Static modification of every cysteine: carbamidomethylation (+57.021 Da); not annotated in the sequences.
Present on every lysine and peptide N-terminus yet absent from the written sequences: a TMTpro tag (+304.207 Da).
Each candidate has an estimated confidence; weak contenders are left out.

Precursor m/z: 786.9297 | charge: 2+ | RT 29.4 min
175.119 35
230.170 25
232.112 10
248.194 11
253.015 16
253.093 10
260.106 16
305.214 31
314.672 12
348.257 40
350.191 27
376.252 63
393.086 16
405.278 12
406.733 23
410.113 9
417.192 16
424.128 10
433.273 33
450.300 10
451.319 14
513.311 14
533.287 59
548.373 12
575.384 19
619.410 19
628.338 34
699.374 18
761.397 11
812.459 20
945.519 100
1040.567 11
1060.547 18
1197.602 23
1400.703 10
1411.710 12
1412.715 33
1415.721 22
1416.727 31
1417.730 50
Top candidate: AHDALVEVCVR
Confidence: 0.99
Other possibilities: none close
Modified residues: only the fixed ones
Molecular formula: C61[13C]7H114N18[15N]2O20S
Calculated monoisotopic mass: 1571.8415 Da
Matched intensity: 58%
Cleavages seen: 7 of 10
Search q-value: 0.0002
Measured neutral mass: 1571.845 Da
Peaks accounted for: {"175.119": "y1+", "232.112": "internal VC-CO", "253.093": "internal HD", "260.106": "internal VC", "305.214": "tag ion", "348.257": "a1+", "376.252": "b1+", "406.733": "b5++", "417.192": "y3-NH3+", "513.311": "b2+", "533.287": "y4+", "628.338": "b3+", "699.374": "b4+", "761.397": "y6+", "812.459": "b5+", "945.519": "y8+", "1040.567": "b7+", "1060.547": "y9+", "1197.602": "y10+"}

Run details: The analysed material came from Rattus norvegicus. Sample conditions: material: whole brain. Peptides were produced with trypsin as the protease. Recorded with HCD fragmentation (instrument: Orbitrap Fusion).